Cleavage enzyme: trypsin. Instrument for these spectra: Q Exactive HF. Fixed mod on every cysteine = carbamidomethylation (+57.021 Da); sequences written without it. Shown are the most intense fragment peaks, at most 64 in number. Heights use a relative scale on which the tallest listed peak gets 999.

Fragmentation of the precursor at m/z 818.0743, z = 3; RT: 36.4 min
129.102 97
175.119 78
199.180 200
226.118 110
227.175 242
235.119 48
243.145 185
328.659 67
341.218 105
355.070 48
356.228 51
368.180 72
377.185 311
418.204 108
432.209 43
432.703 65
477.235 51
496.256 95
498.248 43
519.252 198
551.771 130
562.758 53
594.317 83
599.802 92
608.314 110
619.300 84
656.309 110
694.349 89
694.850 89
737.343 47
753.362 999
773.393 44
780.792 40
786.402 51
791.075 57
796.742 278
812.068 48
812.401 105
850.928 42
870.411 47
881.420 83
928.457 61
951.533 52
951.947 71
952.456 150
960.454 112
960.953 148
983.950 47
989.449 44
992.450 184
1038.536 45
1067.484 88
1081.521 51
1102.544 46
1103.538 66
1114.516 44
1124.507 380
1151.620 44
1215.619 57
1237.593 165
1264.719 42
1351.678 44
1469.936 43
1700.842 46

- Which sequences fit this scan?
  ILNKPM(+15.99)NM(+15.99)QLLGDAQPHTGGER
Match confidence: confident
Runners-up: none found

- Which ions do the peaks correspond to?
  y1+ 175.119; a2+ 199.180; internal QP 226.118; b2+ 227.175; internal PH 235.119; internal NK 243.145; y6++ 328.659; b3+ 341.218; internal LNK 356.228; y7-H2O++ 368.180; y7++ 377.185; y4+ 418.204; y8-H2O++ 432.209; y8-NH3++ 432.703; y5+ 519.252; b9++ 551.771; y11++ 562.758; b10-NH3++ 599.802; b10++ 608.314; y12++ 619.300; y6+ 656.309; y7+ 753.362; b14++ 786.402; prec-CH4SO+++ 796.742; prec-H2O+++ 812.068; prec-NH3+++ 812.401; y16++ 870.411; y8+ 881.420; y9+ 952.456; y18-CH4SO++ 960.454; y18-CH4SO++ 13C 960.953; y18++ 992.450; b9-CH4SO+ 1038.536; y10+ 1067.484; b9+ 1102.544; y11+ 1124.507; b10-CH4SO+ 1151.620; b10+ 1215.619; y12+ 1237.593